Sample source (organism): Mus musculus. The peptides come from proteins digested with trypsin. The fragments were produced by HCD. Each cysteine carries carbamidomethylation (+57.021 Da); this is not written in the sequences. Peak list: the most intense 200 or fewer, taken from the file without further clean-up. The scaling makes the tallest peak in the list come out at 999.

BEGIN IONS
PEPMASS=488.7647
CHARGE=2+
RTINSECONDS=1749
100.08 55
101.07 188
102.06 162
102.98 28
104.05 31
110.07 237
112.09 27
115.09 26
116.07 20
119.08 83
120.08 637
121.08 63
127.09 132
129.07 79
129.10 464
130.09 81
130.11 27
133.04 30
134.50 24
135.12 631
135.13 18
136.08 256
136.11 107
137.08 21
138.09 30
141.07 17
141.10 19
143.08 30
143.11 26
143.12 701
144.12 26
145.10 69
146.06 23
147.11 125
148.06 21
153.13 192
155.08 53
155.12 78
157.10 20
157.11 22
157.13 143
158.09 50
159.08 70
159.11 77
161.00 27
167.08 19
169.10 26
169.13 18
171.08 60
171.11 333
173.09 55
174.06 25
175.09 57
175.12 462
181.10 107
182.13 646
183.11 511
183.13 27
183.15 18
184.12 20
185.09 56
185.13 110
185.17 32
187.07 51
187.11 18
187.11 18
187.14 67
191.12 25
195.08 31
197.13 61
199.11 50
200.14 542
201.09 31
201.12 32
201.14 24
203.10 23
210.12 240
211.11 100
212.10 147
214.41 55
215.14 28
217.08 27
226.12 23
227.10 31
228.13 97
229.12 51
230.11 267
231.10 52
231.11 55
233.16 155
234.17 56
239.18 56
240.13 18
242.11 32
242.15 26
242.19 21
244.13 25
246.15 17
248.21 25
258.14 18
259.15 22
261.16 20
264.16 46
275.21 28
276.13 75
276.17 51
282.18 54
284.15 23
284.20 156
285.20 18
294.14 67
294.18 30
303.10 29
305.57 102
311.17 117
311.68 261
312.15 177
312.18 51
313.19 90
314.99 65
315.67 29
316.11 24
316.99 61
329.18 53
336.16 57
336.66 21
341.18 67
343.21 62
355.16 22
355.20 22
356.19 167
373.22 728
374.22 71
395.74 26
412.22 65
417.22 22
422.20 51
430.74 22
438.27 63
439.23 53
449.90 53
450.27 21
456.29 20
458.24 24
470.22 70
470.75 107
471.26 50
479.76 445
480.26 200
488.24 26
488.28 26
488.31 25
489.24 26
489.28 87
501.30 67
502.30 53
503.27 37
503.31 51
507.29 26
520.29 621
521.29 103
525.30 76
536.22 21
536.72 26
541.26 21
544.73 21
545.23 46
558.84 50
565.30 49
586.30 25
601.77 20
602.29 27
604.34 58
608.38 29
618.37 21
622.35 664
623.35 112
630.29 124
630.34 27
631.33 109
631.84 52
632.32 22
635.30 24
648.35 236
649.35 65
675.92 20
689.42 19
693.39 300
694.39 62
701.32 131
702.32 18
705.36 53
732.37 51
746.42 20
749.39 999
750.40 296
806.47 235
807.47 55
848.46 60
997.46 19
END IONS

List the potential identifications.
1. QVTQFPTR (confidence 0.99)

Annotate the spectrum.
a1 101.07, imm. R-NH3 112.09, imm. F 120.08, imm. F+i 121.08, y1-H2O 157.11, y1-NH3 158.09, y1 175.12, a2 200.14, a2+i 201.14, b2-H2O 210.12, b2-NH3 211.11, b2 228.13, y2 276.17, b3-H2O 311.17, b3-NH3 312.15, y5-H2O^2 315.67, b3 329.18, y3-NH3 356.19, y3 373.22, y3+i 374.22, b4-H2O 439.23, precursor-H2O^2 479.76, precursor-H2O^2+i 480.26, y4-NH3 503.27, y4 520.29, y4+i 521.29, b5-H2O 586.30, y5-H2O 630.34, y5 648.35, y5+i 649.35, y6-NH3 732.37, y6 749.39, y6+i 750.40, y7 848.46